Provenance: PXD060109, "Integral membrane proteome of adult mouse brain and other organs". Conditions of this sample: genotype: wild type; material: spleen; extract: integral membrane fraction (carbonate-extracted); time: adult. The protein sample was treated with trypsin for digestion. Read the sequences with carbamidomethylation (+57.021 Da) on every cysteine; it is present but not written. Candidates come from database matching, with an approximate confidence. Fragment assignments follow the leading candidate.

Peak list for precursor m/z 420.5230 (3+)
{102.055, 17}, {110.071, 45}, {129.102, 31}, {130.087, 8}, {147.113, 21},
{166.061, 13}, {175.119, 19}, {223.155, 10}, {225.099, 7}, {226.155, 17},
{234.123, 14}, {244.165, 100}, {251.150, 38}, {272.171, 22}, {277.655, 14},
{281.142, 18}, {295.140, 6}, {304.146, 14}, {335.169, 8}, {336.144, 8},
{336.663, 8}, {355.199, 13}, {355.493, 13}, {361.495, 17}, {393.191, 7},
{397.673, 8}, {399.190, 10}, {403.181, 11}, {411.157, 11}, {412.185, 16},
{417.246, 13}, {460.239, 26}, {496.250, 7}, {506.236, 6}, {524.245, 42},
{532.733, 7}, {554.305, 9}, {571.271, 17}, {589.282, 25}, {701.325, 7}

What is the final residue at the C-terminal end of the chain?
Lysine, K.

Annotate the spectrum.
Imm-E = 102.055, Imm-H = 110.071, y(1)-H2O = 129.102, y(1)-NH3 = 130.087, y(1) = 147.113, a(2) = 223.155, HS internal = 225.099, y(2)-H2O = 226.155, y(2) = 244.165, b(2) = 251.150, b(6)^2+ = 336.144, y(3)-H2O = 355.199, precursor-CH4SO^3+ = 399.190, y(4) = 460.239, a(5) = 496.250, b(5)-H2O = 506.236, b(5) = 524.245, y(5)-H2O = 571.271, y(5) = 589.282

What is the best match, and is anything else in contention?
* LHSGEM[Oxidation]ESEPK: 99%

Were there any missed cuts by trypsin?
It has none.